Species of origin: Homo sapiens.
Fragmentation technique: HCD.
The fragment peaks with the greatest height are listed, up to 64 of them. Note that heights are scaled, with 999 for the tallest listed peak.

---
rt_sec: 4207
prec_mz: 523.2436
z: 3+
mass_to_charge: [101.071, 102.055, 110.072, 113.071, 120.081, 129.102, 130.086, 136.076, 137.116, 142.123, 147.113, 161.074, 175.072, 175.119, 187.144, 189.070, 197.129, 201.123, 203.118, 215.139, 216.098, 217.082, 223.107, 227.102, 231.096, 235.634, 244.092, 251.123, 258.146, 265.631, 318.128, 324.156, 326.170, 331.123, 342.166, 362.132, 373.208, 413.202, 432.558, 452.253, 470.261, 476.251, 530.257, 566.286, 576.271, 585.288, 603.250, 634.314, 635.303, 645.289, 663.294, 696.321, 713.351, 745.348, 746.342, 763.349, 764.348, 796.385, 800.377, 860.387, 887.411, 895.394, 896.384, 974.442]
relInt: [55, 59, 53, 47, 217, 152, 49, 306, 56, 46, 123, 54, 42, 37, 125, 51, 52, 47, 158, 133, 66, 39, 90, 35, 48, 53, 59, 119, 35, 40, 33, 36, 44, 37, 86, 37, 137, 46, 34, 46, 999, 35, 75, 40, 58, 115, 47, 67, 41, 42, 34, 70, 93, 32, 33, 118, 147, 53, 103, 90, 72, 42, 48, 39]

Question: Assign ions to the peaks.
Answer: Imm-Q = 101.07, Imm-E = 102.06, y1-H2O = 129.10, y1-NH3 = 130.09, Imm-Y = 136.08, y1 = 147.11, SS internal = 175.07, a2 = 187.14, b2-H2O = 197.13, b2 = 215.14, SQ internal = 216.10, ES internal = 217.08, PE internal = 227.10, TE internal = 231.10, y4++ = 235.63, QD internal = 244.09, y2-H2O = 258.15, TES internal = 318.13, PPE internal = 324.16, b3-H2O = 326.17, SQD internal = 331.12, y3 = 373.21, b4-H2O = 413.20, y4-H2O = 452.25, y4 = 470.26, b5-H2O = 576.27, y5 = 585.29, b6-H2O = 663.29, y6-NH3 = 696.32, y6 = 713.35, y7 = 800.38, y8 = 887.41, y9 = 974.44

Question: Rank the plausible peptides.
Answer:
#1 LTESYSSSQDPPEK - confident